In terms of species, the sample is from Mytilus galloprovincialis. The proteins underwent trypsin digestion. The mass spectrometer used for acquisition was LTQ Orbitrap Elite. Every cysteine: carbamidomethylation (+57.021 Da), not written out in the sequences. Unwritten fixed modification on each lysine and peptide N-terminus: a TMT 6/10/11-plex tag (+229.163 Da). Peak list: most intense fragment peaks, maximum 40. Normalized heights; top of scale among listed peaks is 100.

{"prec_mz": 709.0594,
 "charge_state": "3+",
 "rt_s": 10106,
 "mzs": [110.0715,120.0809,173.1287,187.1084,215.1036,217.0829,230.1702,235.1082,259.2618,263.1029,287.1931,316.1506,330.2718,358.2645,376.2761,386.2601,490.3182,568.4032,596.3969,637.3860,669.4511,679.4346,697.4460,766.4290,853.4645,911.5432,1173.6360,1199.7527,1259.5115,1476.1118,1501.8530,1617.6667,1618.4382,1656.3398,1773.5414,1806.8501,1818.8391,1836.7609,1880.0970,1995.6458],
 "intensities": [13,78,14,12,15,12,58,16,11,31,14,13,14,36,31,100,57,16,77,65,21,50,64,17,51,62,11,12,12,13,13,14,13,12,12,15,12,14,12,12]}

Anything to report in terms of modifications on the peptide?
Negative.

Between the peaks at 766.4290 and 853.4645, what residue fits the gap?
The gap equals 87.0355 and corresponds to serine (S), which has a residue mass of 87.0320.

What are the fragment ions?
376.28 y1 | 490.32 y2 | 637.39 y3 | 766.43 y4 | 853.46 y5 | 287.19 b1 | 386.26 b2 | 596.40 b4 | 697.45 b5 | 911.54 b7 | 1173.64 b9 | 679.43 b5-H2O | 358.26 a2 | 568.40 a4 | 669.45 a5 | 187.11 internal VS | 215.10 internal VD | 217.08 internal SE | 235.11 internal DF-CO | 263.10 internal DF | 316.15 internal TVD | 120.08 immonium F | 230.17 cleaved tag

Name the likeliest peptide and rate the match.
GVPLTVDFDVSEFNK
Certainty: 99%
Also possible: none close

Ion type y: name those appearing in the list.
y1, y2, y3, y4 and y5.

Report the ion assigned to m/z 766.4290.
The peak at m/z 766.4290 belongs to y4, i.e. the last 4 residues (EFNK), charge 1+.